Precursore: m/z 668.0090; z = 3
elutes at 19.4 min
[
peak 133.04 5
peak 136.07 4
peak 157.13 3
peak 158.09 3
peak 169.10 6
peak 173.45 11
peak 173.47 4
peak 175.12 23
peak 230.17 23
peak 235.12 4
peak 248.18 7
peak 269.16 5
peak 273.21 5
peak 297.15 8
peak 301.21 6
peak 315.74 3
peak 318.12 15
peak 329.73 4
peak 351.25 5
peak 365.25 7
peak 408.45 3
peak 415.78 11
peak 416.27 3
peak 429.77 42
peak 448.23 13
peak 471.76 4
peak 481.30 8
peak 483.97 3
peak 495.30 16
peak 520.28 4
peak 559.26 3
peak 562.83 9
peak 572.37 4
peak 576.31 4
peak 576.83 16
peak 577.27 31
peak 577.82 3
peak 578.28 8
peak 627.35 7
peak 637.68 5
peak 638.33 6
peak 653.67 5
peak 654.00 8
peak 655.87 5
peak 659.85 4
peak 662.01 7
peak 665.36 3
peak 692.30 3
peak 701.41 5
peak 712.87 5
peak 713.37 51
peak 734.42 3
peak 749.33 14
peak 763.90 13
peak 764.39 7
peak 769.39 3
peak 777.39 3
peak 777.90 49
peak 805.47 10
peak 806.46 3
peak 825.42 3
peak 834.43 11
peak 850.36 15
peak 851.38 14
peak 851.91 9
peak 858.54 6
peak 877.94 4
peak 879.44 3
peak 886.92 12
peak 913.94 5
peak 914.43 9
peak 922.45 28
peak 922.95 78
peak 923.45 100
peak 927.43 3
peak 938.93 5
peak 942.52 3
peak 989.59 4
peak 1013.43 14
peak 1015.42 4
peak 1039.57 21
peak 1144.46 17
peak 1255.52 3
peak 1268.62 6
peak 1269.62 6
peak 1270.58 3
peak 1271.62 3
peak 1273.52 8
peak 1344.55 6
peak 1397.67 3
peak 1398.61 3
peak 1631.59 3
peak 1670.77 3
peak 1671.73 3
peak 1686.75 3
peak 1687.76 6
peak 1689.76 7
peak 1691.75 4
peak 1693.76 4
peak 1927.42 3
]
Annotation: immonium C(cam) = 133.04, immonium Y = 136.07, y1-NH3 = 158.09, y1 = 175.12, cleaved tag = 230.17, a1 = 273.21, b1 = 301.21, y2-NH3 = 318.12, b2++ = 329.73, b3++ = 365.25, b4++ = 429.77, y3 = 448.23, b5++ = 495.30, y4-H2O = 559.26, b6++ = 576.83, y4 = 577.27, b7++ = 627.35, b8++ = 655.87, precursor-H2O+++ = 662.01, y5 = 692.30, b9++ = 713.37, y6 = 749.33, b10-NH3++ = 769.39, b10++ = 777.90, b11++ = 834.43, y7 = 850.36, b4 = 858.54, b5 = 989.59, y8 = 1013.43, y9 = 1144.46, y10-H2O = 1255.52, y10 = 1273.52, y11 = 1344.55
ID: (tmt)-AK(tmt)AEMYTGDEIC(cam)R, probability 99%
Modified residues: a TMT 6/10/11-plex tag on the N-terminus, a TMT 6/10/11-plex tag on K2 and carbamidomethylation on C12
Precursor error: -0.7 ppm
Bond coverage: 12 of 12
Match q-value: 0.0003

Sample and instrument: The material is from Arabidopsis thaliana. Sample conditions: material: seedling. Proteolysis was carried out with trypsin. Instrument and fragmentation method: Q Exactive, HCD.